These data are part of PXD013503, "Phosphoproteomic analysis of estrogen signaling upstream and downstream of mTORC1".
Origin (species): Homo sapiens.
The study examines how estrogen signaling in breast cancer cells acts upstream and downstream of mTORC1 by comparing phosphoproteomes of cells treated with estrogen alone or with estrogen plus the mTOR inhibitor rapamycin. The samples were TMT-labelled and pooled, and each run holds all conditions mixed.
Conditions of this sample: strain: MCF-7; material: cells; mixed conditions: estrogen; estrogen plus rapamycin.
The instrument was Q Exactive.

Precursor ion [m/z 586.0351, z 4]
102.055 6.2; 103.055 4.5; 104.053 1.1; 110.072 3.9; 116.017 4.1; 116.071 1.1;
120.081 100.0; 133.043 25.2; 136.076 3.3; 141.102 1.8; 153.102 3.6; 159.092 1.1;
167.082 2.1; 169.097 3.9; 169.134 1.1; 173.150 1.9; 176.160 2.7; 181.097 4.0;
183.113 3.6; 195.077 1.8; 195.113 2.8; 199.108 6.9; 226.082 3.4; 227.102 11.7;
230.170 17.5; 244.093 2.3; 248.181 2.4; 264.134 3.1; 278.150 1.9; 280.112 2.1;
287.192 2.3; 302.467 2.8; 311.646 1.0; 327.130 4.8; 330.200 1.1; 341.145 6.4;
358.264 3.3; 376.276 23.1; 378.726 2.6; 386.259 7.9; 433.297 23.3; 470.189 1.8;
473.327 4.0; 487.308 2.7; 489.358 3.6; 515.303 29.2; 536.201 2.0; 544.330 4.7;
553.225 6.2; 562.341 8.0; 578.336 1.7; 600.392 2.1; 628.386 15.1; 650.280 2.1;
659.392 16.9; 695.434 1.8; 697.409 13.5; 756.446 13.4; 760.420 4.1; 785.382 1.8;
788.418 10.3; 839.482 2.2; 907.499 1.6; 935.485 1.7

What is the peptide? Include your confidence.
[+229.1629]-GVELC[+57.0215]FPENET[+79.9663]PPEGK[+229.1629] (99%)

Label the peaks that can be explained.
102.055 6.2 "immonium E"; 103.055 4.5 "none"; 104.053 1.1 "none"; 110.072 3.9 "none"; 116.017 4.1 "none"; 116.071 1.1 "none";
120.081 100.0 "immonium F"; 133.043 25.2 "immonium C(cam)"; 136.076 3.3 "none"; 141.102 1.8 "none"; 153.102 3.6 "none"; 159.092 1.1 "none";
167.082 2.1 "none"; 169.097 3.9 "none"; 169.134 1.1 "none"; 173.150 1.9 "none"; 176.160 2.7 "none"; 181.097 4.0 "none";
183.113 3.6 "none"; 195.077 1.8 "none"; 195.113 2.8 "internal-PP"; 199.108 6.9 "internal-PE-CO"; 226.082 3.4 "internal-EN-H2O"; 227.102 11.7 "internal-PE";
230.170 17.5 "whole tag"; 244.093 2.3 "internal-EN"; 248.181 2.4 "none"; 264.134 3.1 "none"; 278.150 1.9 "none"; 280.112 2.1 "none";
287.192 2.3 "b1"; 302.467 2.8 "none"; 311.646 1.0 "none"; 327.130 4.8 "none"; 330.200 1.1 "y4++"; 341.145 6.4 "internal-PEN";
358.264 3.3 "a2"; 376.276 23.1 "y1"; 378.726 2.6 "y5++"; 386.259 7.9 "b2"; 433.297 23.3 "y2"; 470.189 1.8 "internal-PENE";
473.327 4.0 "none"; 487.308 2.7 "a3"; 489.358 3.6 "none"; 515.303 29.2 "b3"; 536.201 2.0 "none"; 544.330 4.7 "y3-H2O";
553.225 6.2 "none"; 562.341 8.0 "y3"; 578.336 1.7 "none"; 600.392 2.1 "a4"; 628.386 15.1 "b4"; 650.280 2.1 "none";
659.392 16.9 "y4"; 695.434 1.8 "none"; 697.409 13.5 "none"; 756.446 13.4 "y5"; 760.420 4.1 "a5"; 785.382 1.8 "none";
788.418 10.3 "b5"; 839.482 2.2 "y6-H3PO4"; 907.499 1.6 "a6"; 935.485 1.7 "b6"

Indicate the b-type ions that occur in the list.
b1, b2, b3, b4, b5 and b6.